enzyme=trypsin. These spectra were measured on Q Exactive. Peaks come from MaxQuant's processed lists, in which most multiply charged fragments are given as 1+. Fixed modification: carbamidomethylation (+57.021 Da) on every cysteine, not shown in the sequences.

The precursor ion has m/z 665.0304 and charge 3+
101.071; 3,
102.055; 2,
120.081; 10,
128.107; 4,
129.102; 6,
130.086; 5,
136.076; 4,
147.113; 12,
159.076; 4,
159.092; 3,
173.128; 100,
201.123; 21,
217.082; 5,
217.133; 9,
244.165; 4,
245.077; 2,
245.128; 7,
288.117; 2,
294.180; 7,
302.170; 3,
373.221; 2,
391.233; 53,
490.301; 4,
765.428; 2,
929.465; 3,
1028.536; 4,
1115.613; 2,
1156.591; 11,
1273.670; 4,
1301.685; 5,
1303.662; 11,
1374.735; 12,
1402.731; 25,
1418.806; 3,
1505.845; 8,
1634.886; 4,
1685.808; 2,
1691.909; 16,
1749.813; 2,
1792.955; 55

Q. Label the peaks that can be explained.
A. {"y1": 147.113, "y2": 294.180, "y3": 391.233, "y4": 490.301, "y6": 765.428, "y12": 1418.806, "y13": 1505.845, "y14": 1634.886, "y15": 1691.909, "y16": 1792.955, "b2": 201.123, "b3": 302.170, "y1-H2O": 129.102, "y1-NH3": 130.086, "y3-H2O": 373.221, "a2": 173.128, "TG internal": 159.076, "ES internal": 217.082, "PF-CO internal": 217.133, "PF internal": 245.128, "TGE internal": 288.117, "Q immonium": 101.071, "E immonium": 102.055, "F immonium": 120.081}

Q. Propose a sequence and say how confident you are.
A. {"SITGESAVRDIVQFVPFK": 0.99}

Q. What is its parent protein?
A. Copine-3 (cpne1, A0A8M2BH47), residues 481 to 498.

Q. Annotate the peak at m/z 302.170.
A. The ion observed at m/z 302.170 is b3. It represents the first 3 residues (SIT), charge 1+.

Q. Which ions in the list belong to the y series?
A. y1, y2, y3, y4, y6, y12, y13, y14, y15 and y16.

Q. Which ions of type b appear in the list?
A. b2 and b3.